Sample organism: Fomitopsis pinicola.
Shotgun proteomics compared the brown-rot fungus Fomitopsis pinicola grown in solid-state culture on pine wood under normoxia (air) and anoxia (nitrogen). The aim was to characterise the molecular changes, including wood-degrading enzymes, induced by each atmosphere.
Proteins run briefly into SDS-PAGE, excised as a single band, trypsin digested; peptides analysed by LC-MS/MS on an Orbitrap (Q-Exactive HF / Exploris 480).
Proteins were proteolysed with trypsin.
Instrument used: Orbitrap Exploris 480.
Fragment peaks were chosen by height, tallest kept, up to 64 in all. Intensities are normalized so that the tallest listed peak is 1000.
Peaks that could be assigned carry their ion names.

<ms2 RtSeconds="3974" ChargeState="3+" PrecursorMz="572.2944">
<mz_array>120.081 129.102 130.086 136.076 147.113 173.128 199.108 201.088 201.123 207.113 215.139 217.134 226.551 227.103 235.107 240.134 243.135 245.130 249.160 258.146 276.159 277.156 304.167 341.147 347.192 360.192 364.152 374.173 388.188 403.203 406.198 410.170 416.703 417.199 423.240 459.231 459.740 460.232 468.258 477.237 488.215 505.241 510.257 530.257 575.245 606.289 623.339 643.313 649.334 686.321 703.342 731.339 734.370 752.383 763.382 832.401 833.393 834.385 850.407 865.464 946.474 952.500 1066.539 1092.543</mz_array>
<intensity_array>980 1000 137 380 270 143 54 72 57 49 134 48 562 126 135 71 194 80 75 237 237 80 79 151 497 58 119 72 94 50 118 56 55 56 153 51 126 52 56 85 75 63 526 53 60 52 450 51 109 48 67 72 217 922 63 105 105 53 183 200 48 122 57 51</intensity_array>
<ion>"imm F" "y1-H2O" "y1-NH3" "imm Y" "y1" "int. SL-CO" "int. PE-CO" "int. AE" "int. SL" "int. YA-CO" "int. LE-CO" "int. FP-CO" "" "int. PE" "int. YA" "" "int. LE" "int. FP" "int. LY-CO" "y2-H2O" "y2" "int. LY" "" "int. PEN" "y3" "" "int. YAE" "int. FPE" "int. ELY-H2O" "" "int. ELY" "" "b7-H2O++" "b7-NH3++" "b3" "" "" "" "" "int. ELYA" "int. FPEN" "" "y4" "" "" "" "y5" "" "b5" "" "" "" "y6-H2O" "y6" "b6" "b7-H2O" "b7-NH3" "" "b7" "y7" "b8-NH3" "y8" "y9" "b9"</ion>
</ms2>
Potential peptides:
- FKFPENSLELYAEK, very high
Chemical formula: C81H119N17O24 | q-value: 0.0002